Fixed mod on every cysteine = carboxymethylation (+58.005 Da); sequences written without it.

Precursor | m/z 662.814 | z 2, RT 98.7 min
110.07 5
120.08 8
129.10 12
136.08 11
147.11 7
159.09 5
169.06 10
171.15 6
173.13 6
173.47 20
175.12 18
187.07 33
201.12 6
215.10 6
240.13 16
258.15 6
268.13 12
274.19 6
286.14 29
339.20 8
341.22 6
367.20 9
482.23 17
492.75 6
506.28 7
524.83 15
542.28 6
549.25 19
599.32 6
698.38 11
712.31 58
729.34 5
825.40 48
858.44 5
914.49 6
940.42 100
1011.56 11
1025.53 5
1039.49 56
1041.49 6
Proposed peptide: EGVVDIYNCVR (prob. 99%)
Formula: C56H89N15O20S; Intensity explained: 69%; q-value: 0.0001; Protein match: Receptor-type tyrosine-protein phosphatase mu (PTPRM, P28827); Residues: 1118-1128; Protein's organism: Homo sapiens; Measured neutral mass: 1323.613 Da; Order not shown by the fragments: E1-G2, N8-C9
What each peak is: 136.08 [imm(Y)]; 169.06 [b2-H2O]; 175.12 [y1]; 187.07 [b2]; 215.10 [int(VD)]; 258.15 [a3]; 268.13 [b3-H2O]; 274.19 [y2]; 286.14 [b3]; 367.20 [b4-H2O]; 482.23 [b5-H2O]; 549.25 [y4]; 712.31 [y5]; 825.40 [y6]; 940.42 [y7]; 1039.49 [y8]

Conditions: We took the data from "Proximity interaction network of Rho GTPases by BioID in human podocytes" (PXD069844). Biological source: Homo sapiens. Recorded for this sample: material: immortalized podocytes, streptavidin pulldown; treatment: BioID bait Rac1; genotype: nucleotide-free mutant. Digestion was done with trypsin. MS instrument: Orbitrap Fusion.